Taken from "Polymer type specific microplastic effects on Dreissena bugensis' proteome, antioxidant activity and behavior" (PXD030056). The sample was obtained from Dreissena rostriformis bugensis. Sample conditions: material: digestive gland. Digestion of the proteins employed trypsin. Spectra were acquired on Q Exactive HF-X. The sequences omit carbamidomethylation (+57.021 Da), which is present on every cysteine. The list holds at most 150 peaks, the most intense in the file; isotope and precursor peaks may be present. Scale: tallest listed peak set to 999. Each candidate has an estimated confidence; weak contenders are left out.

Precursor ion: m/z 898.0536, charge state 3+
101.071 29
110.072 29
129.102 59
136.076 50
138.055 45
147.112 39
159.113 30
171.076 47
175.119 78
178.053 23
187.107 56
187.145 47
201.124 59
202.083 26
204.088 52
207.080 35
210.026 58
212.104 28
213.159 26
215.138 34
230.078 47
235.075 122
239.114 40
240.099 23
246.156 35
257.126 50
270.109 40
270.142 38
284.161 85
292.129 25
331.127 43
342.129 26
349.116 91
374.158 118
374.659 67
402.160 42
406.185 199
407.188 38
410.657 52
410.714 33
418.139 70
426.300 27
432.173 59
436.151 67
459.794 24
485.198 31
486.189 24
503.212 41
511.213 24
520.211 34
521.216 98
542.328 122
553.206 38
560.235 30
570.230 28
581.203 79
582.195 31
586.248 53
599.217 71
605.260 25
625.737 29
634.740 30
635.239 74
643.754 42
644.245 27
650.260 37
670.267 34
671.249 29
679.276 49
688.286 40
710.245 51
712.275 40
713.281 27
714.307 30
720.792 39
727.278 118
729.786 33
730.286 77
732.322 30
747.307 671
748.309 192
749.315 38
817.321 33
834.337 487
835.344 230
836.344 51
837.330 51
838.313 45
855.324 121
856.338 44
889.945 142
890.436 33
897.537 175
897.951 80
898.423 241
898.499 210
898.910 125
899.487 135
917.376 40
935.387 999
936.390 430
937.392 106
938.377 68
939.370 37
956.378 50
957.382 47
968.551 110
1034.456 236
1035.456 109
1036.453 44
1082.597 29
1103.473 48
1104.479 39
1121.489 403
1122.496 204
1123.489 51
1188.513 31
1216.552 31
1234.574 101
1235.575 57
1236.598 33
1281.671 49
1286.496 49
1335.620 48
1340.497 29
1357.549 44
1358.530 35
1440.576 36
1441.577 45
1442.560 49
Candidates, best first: no confident match